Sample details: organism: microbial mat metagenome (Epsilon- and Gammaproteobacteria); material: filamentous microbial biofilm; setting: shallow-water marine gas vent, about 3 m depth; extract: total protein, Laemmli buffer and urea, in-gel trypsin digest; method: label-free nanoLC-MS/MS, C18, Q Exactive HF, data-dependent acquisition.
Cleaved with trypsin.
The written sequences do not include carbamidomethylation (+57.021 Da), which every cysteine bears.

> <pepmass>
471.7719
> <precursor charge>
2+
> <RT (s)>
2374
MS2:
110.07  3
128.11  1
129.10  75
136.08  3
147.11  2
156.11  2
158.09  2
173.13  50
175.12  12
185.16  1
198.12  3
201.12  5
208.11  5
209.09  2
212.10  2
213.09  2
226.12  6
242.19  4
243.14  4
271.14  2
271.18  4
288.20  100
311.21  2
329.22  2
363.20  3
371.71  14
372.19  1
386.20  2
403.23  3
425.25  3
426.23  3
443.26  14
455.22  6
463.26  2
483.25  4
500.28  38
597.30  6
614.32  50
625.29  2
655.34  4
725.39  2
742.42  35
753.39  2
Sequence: SLKNPDLR
Probability correct: 0.99
Also possible: none close
Mods: none; Formula: C40H71N13O13; Monoisotopic mass: 941.5294 Da; Error: -0.2 ppm; Bond coverage: 6 of 7; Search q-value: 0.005; Observed mass: 941.529 Da; Residues whose order the peaks leave open: S1-L2
Ions assigned: y1-NH3 = 158.09 | a2 = 173.13 | y1 = 175.12 | b2 = 201.12 | int(NP) = 212.10 | int(PD) = 213.09 | int(LK) = 242.19 | int(KN) = 243.14 | y2-NH3 = 271.18 | y2 = 288.20 | b3-H2O = 311.21 | b3 = 329.22 | y6-NH3++ = 363.20 | y6++ = 371.71 | y3-NH3 = 386.20 | y3 = 403.23 | b4-H2O = 425.25 | b4-NH3 = 426.23 | b4 = 443.26 | int(KNPD) = 455.22 | p-NH3++ = 463.26 | y4-NH3 = 483.25 | y4 = 500.28 | y5-NH3 = 597.30 | y5 = 614.32 | b6 = 655.34 | y6-NH3 = 725.39 | y6 = 742.42